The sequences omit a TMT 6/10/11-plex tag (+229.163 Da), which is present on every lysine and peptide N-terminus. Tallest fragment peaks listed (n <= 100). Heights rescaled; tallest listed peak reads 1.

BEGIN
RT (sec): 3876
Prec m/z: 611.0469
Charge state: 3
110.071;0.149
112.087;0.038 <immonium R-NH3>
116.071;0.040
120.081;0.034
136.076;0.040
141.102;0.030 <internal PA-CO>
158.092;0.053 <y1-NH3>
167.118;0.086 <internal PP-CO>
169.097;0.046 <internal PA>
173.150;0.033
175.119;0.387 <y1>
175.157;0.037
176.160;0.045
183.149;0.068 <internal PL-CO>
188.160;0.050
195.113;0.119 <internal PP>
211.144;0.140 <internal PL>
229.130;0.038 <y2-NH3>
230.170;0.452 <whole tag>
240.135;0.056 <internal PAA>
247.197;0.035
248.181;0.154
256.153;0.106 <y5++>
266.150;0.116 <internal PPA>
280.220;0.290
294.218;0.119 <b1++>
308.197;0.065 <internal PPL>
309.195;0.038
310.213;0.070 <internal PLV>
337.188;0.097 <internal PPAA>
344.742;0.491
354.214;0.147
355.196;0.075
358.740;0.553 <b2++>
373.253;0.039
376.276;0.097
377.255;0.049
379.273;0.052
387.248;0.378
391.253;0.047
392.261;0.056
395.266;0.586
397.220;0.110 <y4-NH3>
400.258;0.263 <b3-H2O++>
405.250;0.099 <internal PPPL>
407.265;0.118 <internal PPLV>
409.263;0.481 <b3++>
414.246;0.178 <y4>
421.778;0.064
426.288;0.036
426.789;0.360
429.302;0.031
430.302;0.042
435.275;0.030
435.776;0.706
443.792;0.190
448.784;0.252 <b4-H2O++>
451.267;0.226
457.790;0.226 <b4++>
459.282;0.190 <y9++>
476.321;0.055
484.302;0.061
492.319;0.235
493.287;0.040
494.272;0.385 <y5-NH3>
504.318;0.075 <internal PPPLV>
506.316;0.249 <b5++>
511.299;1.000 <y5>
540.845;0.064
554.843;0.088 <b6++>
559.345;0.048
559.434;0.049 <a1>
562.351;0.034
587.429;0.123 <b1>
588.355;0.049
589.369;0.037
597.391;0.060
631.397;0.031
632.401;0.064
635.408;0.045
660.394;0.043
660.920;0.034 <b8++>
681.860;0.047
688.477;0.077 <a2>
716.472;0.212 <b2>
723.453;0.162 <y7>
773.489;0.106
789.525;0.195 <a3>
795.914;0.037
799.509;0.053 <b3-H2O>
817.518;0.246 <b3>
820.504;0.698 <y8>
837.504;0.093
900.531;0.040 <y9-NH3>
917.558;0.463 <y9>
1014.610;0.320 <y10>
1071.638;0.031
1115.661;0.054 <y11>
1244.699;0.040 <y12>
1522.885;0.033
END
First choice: KETPPPLVPPAAR
Estimated confidence: 0.99
Calculated monoisotopic mass: 1830.1133 Da; Bonds covered: 9 of 12; Source protein: Methylosome protein WDR77 (WDR77, Q9BQA1); Location: 3-15; Protein's organism: Homo sapiens; Order not fixed by the main ion series: L7-V8, P10-A12

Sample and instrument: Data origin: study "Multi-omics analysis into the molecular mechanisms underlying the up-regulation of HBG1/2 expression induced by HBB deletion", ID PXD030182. Material from Homo sapiens was analysed. Experimental condition: strain: HUDEP2; material: cells; mixed conditions: wild type and HBB knockout. Proteins were digested with trypsin. The instrument was LTQ Orbitrap, and the fragmentation method was HCD.